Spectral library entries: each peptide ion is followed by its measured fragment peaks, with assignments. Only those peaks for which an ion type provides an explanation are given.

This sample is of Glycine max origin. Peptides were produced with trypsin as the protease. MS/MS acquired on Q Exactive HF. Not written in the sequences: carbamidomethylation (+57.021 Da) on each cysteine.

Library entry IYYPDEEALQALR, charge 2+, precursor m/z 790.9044
[136.076, 1.00] immonium Y
[175.119, 0.22] y1
[185.093, 0.04] int(PD-CO)
[201.086, 0.03] int(EA)
[213.086, 0.11] int(PD)
[249.160, 0.66] a2
[277.155, 0.42] b2
[342.130, 0.09] int(PDE)
[359.241, 0.04] y3
[471.173, 0.04] int(PDEE)
[487.300, 0.08] y4
[542.211, 0.03] int(PDEEA)
[571.301, 0.12] y10(2+)
[600.387, 0.09] y5
[671.414, 0.13] y6
[800.466, 0.10] y7
[929.502, 0.16] y8
[1044.530, 0.19] y9
[1141.582, 0.66] y10
[1304.636, 0.07] y11
[1305.649, 0.12] y11+i
Estimated confidence: high, 99%

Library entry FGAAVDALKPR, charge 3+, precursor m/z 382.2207
[84.081, 0.06] immonium K-NH3
[86.097, 0.29] immonium L/I
[101.071, 0.03] int(GA-CO)
[115.087, 0.02] int(AA-CO)
[120.081, 1.00] immonium F
[129.066, 0.05] int(GA)
[143.081, 0.02] int(AA)
[143.118, 0.04] int(AV-CO)
[171.113, 0.02] int(AV)
[175.119, 0.04] y1
[177.102, 0.02] a2
[200.103, 0.08] int(GAA)
[205.097, 0.04] b2
[272.172, 0.04] y2
[286.139, 0.02] int(AVD)
[350.210, 0.02] y6(2+)
[400.266, 0.03] y3
[513.350, 0.03] y4
[584.388, 0.05] y5
[699.413, 0.10] y6
[798.482, 0.03] y7
Estimated confidence: high, 99%

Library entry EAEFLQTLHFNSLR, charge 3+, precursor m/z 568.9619
[120.081, 1.00] immonium F
[173.092, 0.37] a2
[175.119, 0.23] y1
[183.076, 0.34] b2-H2O
[201.087, 0.19] b2
[201.123, 0.06] int(SL)
[212.102, 0.12] int(QT-H2O)
[230.113, 0.06] int(QT)
[233.165, 0.21] int(FL-CO)
[242.150, 0.17] int(LQ)
[249.123, 0.17] int(EF-CO)
[251.150, 0.06] int(LH)
[259.108, 0.04] int(EF-H2O)
[261.160, 0.06] int(FL)
[277.118, 0.14] int(EF)
[285.133, 0.06] int(HF)
[288.202, 0.04] y2
[312.119, 0.24] b3-H2O
[325.187, 0.10] int(LQT-H2O)
[330.129, 0.04] b3
[343.198, 0.11] int(LQT)
[352.197, 0.06] int(TLH)
[375.236, 0.07] y3
[387.206, 0.29] y6(2+)
[389.216, 0.04] int(FLQ)
[435.238, 0.06] y7-NH3(2+)
[459.186, 0.06] b4-H2O
[472.252, 0.06] y4-NH3
[489.278, 0.28] y4
[494.272, 0.08] y8(2+)
[549.294, 0.14] y9-H2O(2+)
[549.792, 0.28] y9-NH3(2+)
[558.301, 0.05] y9(2+)
[558.802, 0.05] y9(2+)+i
[614.844, 0.09] y10(2+)
[636.346, 0.65] y5
[756.380, 0.05] y6-NH3
[773.405, 0.64] y6
[886.488, 0.26] y7
[987.536, 0.35] y8
[1098.572, 0.05] y9-NH3
[1115.595, 0.14] y9
Estimated confidence: high, 99%

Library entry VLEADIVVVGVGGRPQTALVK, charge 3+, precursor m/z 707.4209
[147.113, 0.26] y1
[171.149, 0.15] int(VV-CO)
[185.165, 1.00] a2
[199.144, 0.14] int(VV)
[201.123, 0.12] int(DI-CO)
[213.160, 0.64] b2
[215.139, 0.13] int(LE-CO)
[229.118, 0.14] int(DI)
[243.134, 0.16] int(LE)
[246.181, 0.26] y2
[256.164, 0.07] int(VVG)
[298.103, 0.18] int(EAD-H2O)
[300.155, 0.19] int(ADI)
[316.113, 0.24] int(EAD)
[328.187, 0.18] int(DIV)
[342.203, 0.15] b3
[399.223, 0.17] int(ADIV)
[429.198, 0.24] int(LEAD)
[500.271, 0.07] a5
[510.255, 0.13] b5-H2O
[528.267, 0.28] b5
[591.853, 0.06] y12(2+)
[641.390, 0.08] y13(2+)
[731.425, 0.11] b15(2+)
[1026.604, 0.21] y10
[1125.676, 0.08] y11
[1182.695, 0.47] y12
[1281.764, 0.34] y13
[1380.838, 0.19] y14
[1479.903, 0.07] y15
[1480.900, 0.09] y15+i
Estimated confidence: high, 99%